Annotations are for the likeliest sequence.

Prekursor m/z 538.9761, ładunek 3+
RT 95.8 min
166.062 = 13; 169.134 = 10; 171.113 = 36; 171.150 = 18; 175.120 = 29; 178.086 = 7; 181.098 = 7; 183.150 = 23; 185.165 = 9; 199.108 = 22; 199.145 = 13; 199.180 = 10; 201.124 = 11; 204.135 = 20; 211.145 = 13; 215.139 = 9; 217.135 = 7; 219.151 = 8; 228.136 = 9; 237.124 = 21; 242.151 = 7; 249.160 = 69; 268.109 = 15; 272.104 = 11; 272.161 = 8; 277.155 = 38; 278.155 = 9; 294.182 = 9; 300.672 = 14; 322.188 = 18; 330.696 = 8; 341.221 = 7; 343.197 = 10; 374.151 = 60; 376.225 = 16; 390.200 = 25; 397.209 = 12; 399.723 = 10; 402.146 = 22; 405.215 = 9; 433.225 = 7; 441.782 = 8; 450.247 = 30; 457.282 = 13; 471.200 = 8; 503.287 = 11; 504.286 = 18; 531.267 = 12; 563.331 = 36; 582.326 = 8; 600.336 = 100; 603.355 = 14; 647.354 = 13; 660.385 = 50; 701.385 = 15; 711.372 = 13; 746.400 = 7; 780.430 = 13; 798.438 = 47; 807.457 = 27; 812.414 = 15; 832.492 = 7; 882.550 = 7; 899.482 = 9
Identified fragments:
| m/z | ion |
|---|---|
| 204.135 | y2 |
| 390.200 | y4 |
| 503.287 | y5 |
| 600.336 | y6 |
| 300.672 | y6++ |
| 701.385 | y7 |
| 798.438 | y8 |
| 399.723 | y8++ |
| 899.482 | y9 |
| 450.247 | y9++ |
| 277.155 | b2 |
| 376.225 | b3 |
| 603.355 | b6 |
| 582.326 | y6-H2O |
| 780.430 | y8-H2O |
| 457.282 | b4-H2O |
| 249.160 | a2 |
| 228.136 | internal VAG |
| 242.151 | internal AGI |
| 272.161 | internal GIT |
| 341.221 | internal VAGI |
| 343.197 | internal AGIT |
| 397.209 | internal TPTP |
Top candidate: YIVVAGITPTPLGEGK - 99%
PTMs: none | Elemental formula: C75H123N17O22 | Monoisotopic mass: 1613.9029 Da | Precursor mass error: +2.2 ppm | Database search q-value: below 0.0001 | Measured neutral mass: 1613.906 Da | Order taken from the database: Y1-I2, V4-G6, G13-E14, G15-K16

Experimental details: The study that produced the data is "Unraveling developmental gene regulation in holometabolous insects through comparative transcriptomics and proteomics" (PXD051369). Sample organism: Bombyx mori. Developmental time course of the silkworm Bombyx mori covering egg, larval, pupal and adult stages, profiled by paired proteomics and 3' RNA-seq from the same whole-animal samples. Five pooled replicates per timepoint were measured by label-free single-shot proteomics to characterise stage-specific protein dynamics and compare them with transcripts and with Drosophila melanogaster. The sample: material: whole animal; time: pupa, day 3 post-pupation; stage: pupa. Protein digestion was performed with trypsin. Instrument used: Orbitrap Exploris 480. Fragmentation used: HCD.